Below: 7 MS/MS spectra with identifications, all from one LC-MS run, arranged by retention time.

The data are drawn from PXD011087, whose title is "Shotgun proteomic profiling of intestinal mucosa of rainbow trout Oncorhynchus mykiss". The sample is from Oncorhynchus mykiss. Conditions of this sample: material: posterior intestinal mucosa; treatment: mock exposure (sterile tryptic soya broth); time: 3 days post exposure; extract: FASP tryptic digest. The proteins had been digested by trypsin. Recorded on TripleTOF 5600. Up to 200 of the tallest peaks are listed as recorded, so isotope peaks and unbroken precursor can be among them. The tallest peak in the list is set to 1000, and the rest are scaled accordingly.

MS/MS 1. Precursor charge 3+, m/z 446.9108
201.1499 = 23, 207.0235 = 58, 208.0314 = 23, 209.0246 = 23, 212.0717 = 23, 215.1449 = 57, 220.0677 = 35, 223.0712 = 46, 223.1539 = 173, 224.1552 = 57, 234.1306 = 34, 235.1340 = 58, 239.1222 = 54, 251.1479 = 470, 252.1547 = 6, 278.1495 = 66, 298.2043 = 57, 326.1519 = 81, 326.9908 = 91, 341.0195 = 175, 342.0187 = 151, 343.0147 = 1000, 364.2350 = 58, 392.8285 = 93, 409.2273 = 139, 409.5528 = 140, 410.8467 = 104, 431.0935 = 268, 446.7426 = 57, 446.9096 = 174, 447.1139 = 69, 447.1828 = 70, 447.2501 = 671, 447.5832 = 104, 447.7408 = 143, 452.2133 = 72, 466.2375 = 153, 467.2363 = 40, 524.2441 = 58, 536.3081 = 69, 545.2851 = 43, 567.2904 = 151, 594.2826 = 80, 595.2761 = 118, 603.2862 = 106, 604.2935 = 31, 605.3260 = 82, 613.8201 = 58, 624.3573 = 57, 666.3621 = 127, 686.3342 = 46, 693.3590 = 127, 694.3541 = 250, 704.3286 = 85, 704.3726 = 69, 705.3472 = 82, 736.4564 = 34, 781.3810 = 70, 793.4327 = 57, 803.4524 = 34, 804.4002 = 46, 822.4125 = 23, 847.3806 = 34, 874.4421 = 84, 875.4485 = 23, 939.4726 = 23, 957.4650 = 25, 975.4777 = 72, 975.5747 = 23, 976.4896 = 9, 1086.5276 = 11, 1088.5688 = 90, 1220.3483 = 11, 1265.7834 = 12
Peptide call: LHITAVTHSTMK
Estimated probability: 99%
Not ruled out: none in contention
Order not shown by the fragments: L1-H2, S9-T10, M11-K12
Fragment assignments: y2 +MK = 278.1495, y4 +ST = 466.2375, y5 +H = 603.2862, y6 +T = 704.3286, y8 +AV = 874.4421, y9 +T = 975.4777, y10 +I = 1088.5688, b2 +LH = 251.1479, b3 +I = 364.2350, b5 +TA = 536.3081, y6-H2O = 686.3342, y9-H2O = 957.4650, a2 = 223.1539, p 3+ = 446.9096, a2 13C = 224.1552, y4 13C = 467.2363, y5 13C = 604.2935, y8 13C = 875.4485, y9 13C = 976.4896

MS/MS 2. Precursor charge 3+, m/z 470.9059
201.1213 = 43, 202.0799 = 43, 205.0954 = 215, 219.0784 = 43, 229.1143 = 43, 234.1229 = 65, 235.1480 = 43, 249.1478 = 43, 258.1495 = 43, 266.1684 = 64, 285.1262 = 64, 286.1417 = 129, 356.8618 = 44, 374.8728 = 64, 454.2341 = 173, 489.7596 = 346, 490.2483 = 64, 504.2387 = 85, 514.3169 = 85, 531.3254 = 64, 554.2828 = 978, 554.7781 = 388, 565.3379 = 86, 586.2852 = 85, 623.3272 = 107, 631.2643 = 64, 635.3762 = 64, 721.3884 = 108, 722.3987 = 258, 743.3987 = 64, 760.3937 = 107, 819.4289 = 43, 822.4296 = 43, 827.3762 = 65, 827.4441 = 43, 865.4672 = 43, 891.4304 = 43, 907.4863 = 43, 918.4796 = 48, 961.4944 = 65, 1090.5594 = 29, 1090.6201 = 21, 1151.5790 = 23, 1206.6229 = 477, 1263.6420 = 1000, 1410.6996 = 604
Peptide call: FGVEAFNDSLRR
Estimated probability: 90%
Not ruled out: none in contention
Order not shown by the fragments: N7-D8, S9-R12
Fragment assignments: y4 = 531.3254, y4 2+ = 266.1684, y6 +ND = 760.3937, y7 +F = 907.4863, y7 2+ = 454.2341, y8 2+ +A = 489.7596, y9 2+ +E = 554.2828, y10 +V = 1206.6229, y11 +G = 1263.6420, b2 +FG = 205.0954, b5 +VEA = 504.2387, y4-NH3 = 514.3169, y8-NH3 = 961.4944, y11-H2O 2+ = 623.3272, p = 1410.6996, int. SL = 201.1213

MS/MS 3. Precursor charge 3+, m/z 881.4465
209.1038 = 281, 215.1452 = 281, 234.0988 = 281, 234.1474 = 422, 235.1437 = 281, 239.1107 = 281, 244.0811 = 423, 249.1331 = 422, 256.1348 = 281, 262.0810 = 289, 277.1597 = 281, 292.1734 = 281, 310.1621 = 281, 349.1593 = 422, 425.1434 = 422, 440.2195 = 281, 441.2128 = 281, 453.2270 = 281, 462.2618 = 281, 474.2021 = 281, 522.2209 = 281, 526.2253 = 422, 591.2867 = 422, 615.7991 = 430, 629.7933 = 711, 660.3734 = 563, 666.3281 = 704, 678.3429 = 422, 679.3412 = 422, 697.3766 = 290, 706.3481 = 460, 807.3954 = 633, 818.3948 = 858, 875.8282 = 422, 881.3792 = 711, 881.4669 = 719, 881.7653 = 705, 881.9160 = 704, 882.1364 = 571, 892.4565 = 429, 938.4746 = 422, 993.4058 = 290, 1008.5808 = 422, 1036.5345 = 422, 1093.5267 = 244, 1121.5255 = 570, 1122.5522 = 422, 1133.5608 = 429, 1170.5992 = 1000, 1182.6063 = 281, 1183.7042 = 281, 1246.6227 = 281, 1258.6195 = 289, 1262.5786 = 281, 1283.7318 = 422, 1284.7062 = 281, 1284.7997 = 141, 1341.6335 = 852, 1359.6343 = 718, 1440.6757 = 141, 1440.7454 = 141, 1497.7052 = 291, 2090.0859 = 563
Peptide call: C[+57.0215]TYKPTLEGAHTIYVTFAGGQISK
Estimated probability: 90%
Not ruled out: none in contention
Order not shown by the fragments: C1-T2, P5-A10, V15-F17, A18-I22, S23-K24
Fragment assignments: y2 +SK = 234.1474, y7 = 660.3734, y11 = 1170.5992, y20 = 2090.0859, b2 +C[+57.0215]T = 262.0810, b3 +Y = 425.1434, b10 = 1121.5255, b11 2+ +H = 629.7933, b12 +T = 1359.6343, b14 2+ +IY = 818.3948, y20-H2O 2+ = 1036.5345, y22-NH3 2+ = 1182.6063, b12-H2O = 1341.6335, a10 = 1093.5267

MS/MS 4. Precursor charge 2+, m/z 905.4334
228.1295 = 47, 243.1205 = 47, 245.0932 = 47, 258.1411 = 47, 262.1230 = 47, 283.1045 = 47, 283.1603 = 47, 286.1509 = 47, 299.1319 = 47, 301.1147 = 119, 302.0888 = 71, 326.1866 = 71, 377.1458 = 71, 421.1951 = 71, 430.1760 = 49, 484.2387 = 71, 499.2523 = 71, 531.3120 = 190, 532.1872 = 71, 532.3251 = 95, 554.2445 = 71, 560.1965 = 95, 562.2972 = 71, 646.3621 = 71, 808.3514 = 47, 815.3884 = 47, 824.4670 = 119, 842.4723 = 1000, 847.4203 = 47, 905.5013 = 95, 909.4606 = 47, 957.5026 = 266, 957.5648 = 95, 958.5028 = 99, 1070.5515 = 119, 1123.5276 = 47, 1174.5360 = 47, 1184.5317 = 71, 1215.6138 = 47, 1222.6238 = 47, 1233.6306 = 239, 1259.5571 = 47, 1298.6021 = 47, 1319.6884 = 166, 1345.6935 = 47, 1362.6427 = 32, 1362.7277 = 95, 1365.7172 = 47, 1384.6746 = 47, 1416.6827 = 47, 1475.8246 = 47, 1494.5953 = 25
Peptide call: ADNFEYIDPVDGTVVR
Estimated probability: 90%
Not ruled out: none in contention
Order not shown by the fragments: A1-N3, F4-E5, Y6-I7, P9-V10, D11-R16
Fragment assignments: y6 = 646.3621, y8 +PV = 842.4723, y9 +D = 957.5026, y11 +YI = 1233.6306, b3 +ADN = 301.1147, y8-H2O = 824.4670, b3-H2O = 283.1045, b4-H2O = 430.1760, b5-NH3 = 560.1965, int. DNF = 377.1458, y9 13C = 958.5028

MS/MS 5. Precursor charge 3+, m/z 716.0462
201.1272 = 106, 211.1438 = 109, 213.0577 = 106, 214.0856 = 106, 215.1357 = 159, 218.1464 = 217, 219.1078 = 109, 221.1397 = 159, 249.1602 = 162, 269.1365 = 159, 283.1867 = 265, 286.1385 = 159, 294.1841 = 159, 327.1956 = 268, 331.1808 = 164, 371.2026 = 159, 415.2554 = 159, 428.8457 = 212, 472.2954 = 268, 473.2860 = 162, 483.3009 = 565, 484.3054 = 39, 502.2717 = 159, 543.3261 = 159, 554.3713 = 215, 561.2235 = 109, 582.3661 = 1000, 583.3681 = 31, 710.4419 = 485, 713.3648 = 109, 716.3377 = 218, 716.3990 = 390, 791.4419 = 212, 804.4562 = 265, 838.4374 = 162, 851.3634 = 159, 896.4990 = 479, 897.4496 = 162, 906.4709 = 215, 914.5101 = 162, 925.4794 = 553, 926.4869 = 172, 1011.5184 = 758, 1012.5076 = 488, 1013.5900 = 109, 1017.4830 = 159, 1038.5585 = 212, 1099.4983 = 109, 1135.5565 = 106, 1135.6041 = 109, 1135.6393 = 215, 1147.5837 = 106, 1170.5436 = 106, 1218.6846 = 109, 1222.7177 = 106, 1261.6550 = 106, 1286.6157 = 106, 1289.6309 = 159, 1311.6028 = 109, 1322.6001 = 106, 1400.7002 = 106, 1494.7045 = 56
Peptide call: RNVLVQADDPISFMQLTAK
Estimated probability: 99%
Not ruled out: none in contention
Order not shown by the fragments: R1-L4, A7-D8, F13-T17, A18-K19
Fragment assignments: y2 +AK = 218.1464, y7 = 838.4374, y8 +S = 925.4794, y9 +I = 1038.5585, y10 +P = 1135.6041, b4 = 483.3009, b5 +V = 582.3661, b6 +Q = 710.4419, b8 +AD = 896.4990, b9 +D = 1011.5184, y2-NH3 = 201.1272, y4-NH3 = 415.2554, a5 = 554.3713, int. PI = 211.1438, int. LT = 215.1357, b4 13C = 484.3054, b5 13C = 583.3681, y8 13C = 926.4869

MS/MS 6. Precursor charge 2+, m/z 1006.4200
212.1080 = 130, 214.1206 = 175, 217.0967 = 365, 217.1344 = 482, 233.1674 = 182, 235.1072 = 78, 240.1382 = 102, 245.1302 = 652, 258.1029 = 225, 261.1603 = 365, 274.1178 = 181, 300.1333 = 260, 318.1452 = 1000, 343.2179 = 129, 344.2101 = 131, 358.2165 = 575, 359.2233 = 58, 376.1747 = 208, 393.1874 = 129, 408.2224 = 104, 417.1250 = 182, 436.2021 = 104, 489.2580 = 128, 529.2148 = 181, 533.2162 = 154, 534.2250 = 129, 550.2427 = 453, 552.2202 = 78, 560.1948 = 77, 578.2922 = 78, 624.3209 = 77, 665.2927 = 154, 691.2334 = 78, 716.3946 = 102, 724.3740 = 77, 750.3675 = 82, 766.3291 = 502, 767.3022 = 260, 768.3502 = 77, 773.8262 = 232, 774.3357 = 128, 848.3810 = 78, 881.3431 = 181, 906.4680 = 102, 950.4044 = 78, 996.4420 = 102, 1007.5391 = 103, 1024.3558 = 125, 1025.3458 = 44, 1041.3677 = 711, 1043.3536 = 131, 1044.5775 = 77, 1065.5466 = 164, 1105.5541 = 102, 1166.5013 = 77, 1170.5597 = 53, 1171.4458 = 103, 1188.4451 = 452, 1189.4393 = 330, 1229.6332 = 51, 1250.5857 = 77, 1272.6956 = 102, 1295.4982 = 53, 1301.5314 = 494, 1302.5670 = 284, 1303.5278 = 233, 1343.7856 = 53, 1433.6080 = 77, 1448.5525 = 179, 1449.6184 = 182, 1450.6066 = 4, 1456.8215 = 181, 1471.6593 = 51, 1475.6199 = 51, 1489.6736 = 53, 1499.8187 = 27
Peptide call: FSTMPFLFC[+57.0215]DTDNTC[+57.0215]R
Estimated probability: 99%
Not ruled out: none in contention
Order not shown by the fragments: F1-S2, T3-F6, T11-D12, T14-R16
Fragment assignments: y3 +TC[+57.0215]R = 436.2021, y4 +N = 550.2427, y6 +TD = 766.3291, y7 +D = 881.3431, y8 +C[+57.0215] = 1041.3677, y9 +F = 1188.4451, y10 +L = 1301.5314, b2 +FS = 235.1072, y4-NH3 = 533.2162, y8-NH3 = 1024.3558, b2-H2O = 217.0967, b3-H2O = 318.1452, int. PFL = 358.2165, int. MPFL = 489.2580, int. PFL 13C = 359.2233, y9 13C = 1189.4393

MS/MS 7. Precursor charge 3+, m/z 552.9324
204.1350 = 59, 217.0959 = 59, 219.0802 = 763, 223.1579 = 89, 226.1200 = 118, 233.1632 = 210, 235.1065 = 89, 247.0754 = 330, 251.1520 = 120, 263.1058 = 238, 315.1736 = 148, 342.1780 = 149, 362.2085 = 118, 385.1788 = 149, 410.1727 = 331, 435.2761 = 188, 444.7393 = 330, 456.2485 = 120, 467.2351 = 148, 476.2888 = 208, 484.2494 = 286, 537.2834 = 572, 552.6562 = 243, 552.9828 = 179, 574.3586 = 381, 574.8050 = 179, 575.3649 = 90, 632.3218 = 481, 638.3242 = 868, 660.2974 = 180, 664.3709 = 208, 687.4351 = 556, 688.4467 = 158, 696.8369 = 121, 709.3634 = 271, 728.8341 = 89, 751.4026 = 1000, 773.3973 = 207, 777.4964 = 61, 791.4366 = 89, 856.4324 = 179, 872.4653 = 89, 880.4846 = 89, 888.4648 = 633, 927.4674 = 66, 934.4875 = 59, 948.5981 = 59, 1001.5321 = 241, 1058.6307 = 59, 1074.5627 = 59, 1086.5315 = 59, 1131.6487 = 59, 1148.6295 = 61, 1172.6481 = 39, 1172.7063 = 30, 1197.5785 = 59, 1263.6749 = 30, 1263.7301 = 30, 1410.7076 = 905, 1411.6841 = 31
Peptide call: DMFDFLHLTAAGYR
Estimated probability: 99%
Not ruled out: none in contention
Order not shown by the fragments: D1-M2, A10-G12, Y13-R14
Fragment assignments: y5 = 537.2834, y6 +T = 638.3242, y7 +L = 751.4026, y8 +H = 888.4648, y8 2+ = 444.7393, y9 +L = 1001.5321, y10 +F = 1148.6295, y10 2+ = 574.8050, y11 2+ +D = 632.3218, y12 +F = 1410.7076, b2 +DM = 247.0754, b12 2+ = 660.2974, a2 = 219.0802, int. FDF = 410.1727